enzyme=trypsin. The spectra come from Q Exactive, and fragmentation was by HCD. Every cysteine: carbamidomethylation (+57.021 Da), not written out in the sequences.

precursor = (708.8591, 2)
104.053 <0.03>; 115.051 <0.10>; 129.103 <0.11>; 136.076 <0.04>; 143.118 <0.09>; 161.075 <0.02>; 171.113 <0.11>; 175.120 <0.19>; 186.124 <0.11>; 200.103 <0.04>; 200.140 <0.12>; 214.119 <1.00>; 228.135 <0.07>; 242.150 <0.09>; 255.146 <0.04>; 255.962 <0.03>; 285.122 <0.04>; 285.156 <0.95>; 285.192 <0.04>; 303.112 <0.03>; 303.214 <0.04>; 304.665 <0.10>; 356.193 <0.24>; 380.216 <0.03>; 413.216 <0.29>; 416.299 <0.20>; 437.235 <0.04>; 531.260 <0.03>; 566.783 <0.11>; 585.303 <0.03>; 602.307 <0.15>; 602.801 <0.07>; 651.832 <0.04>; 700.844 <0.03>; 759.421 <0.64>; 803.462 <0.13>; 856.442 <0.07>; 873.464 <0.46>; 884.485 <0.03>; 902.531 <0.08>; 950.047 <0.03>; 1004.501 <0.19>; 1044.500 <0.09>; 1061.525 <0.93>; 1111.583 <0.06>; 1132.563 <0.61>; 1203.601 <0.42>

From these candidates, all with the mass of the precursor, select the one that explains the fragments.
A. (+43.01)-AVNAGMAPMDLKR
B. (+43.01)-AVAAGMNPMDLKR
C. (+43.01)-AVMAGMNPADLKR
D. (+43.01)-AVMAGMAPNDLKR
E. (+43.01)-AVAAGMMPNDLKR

Answer: B ((+43.01)-AVAAGMNPMDLKR). Looking at matched b and y ions, we get 10 for A, 20 for B, 8 for C, 8 for D and 18 for E.

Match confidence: good
Matched peaks: 104.053: Imm-M, 115.051: b1, 143.118: int(VA-CO), 171.113: int(VA), 175.120: y1, 186.124: a2, 200.103: int(AAG), 214.119: b2, 242.150: int(VAA), 285.156: b3, 303.112: int(GMN), 303.214: y2, 356.193: b4, 380.216: y6++, 413.216: b5, 416.299: y3, 437.235: y7++, 531.260: y9++, 566.783: y10++, 602.307: y11++, 651.832: y12++, 759.421: y6, 856.442: y7-NH3, 873.464: y7, 1004.501: y8, 1044.500: y9-NH3, 1061.525: y9, 1132.563: y10, 1203.601: y11